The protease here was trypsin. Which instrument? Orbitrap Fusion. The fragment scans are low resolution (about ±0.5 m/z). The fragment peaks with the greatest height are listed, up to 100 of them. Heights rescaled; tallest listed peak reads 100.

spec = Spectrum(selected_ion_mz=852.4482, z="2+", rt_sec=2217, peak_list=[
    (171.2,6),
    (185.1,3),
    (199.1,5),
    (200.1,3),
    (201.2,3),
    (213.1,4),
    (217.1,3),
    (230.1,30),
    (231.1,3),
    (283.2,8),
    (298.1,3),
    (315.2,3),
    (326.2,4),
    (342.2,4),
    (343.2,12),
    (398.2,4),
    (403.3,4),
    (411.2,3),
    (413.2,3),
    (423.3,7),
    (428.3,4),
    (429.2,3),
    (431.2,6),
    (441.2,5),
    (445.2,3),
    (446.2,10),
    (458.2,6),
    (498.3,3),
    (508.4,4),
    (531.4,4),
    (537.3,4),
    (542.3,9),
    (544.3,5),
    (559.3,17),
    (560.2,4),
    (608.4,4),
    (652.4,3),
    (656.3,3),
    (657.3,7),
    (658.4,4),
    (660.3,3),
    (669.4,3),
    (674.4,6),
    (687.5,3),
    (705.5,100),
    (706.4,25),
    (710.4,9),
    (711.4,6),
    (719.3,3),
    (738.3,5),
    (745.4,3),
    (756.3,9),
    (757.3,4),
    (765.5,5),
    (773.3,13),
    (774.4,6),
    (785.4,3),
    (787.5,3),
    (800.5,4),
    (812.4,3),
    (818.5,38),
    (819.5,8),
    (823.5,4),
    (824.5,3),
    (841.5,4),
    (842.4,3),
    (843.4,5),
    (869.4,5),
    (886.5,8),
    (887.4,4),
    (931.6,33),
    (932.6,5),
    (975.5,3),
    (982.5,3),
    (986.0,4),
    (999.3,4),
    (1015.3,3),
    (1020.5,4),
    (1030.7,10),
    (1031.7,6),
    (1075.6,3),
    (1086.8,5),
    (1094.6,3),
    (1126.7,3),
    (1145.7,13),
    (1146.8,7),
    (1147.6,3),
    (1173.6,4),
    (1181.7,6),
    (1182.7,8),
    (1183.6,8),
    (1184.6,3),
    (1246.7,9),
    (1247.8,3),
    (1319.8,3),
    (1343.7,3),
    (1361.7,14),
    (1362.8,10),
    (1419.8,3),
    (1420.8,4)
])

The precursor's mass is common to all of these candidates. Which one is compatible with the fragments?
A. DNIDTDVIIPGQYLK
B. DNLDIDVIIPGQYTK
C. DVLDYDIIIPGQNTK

DNIDTDVIIPGQYLK, labeled A.

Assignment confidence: confident
Peak identities:
423.3  y3
608.4  y5
705.5  y6
818.5  y7
931.6  y8
1030.7  y9
1145.7  y10
1246.7  y11
1361.7  y12
230.1  b2
343.2  b3
458.2  b4
559.3  b5
674.4  b6
773.3  b7
886.5  b8
687.5  y6-H2O
800.5  y7-H2O
1343.7  y12-H2O
213.1  b2-NH3
326.2  b3-NH3
441.2  b4-NH3
542.3  b5-NH3
656.3  b6-H2O
657.3  b6-NH3
756.3  b7-NH3
869.4  b8-NH3
982.5  b9-NH3
315.2  a3
745.4  a7
560.2  b5 13C
658.4  b6-NH3 13C
706.4  y6 13C
757.3  b7-NH3 13C
774.4  b7 13C
819.5  y7 13C
887.4  b8 13C
932.6  y8 13C
1031.7  y9 13C
1146.8  y10 13C
1247.8  y11 13C
1362.8  y12 13C